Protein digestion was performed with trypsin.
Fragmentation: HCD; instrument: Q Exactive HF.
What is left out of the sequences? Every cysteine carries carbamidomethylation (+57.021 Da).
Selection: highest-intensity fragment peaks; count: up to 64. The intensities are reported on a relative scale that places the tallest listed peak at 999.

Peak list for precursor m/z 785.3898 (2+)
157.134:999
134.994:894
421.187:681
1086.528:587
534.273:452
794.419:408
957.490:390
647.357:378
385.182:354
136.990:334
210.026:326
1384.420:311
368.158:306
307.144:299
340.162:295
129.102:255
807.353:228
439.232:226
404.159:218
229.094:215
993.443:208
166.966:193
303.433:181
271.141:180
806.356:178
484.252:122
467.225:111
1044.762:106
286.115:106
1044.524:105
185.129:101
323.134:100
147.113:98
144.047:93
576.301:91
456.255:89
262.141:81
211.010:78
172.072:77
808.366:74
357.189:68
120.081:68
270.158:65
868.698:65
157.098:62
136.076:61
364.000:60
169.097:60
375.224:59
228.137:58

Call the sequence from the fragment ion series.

The precursor m/z of 785.3898 at charge 2+ translates to a neutral mass of 1568.765 Da.

The y ions, taken from the C-terminus, build up from water plus a proton (19.018):
y1 147.113: +128.095 = K
y2 307.144: +160.031 = C(+57.02)
y3 421.187: +114.043 = N
y4 534.273: +113.086 = L/I
y5 647.357: +113.084 = L/I
y6 794.419: +147.062 = F
y7 957.490: +163.071 = Y
y8 1086.528: +129.038 = E
Delta (MH+ - last y): 483.24 = an open gap

b ions read from the N-terminal end; the starting point is a proton (1.007):
b? 157.098: +156.091 = possibly R, or G + V (order not shown)
b? 271.141: +114.043 = N
b? 385.182: +114.041 = N
b? 484.252: +99.070 = V

Together the steps give {156.091}NNVEYFLLNCK, with each open stretch written as its mass. L = Leu or Ile.

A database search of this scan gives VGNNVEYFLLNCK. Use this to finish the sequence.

VG accounts for the 156.091 gap (calc. 156.090).
Peptide mass: 1568.766 Da (calculated).

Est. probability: 0.99
Annotation: immonium F (120.081), a2 (129.102), immonium Y (136.076), y1 (147.113), b2 (157.098), int. GN (172.072), int. NN (229.094), b3 (271.141), int. GNN (286.115), y2 (307.144), a4 (357.189), b4-NH3 (368.158), b4 (385.182), y3-NH3 (404.159), y3 (421.187), a5 (456.255), b5-NH3 (467.225), b5 (484.252), y4 (534.273), y5 (647.357), y6 (794.419), y7 (957.490), y8 (1086.528)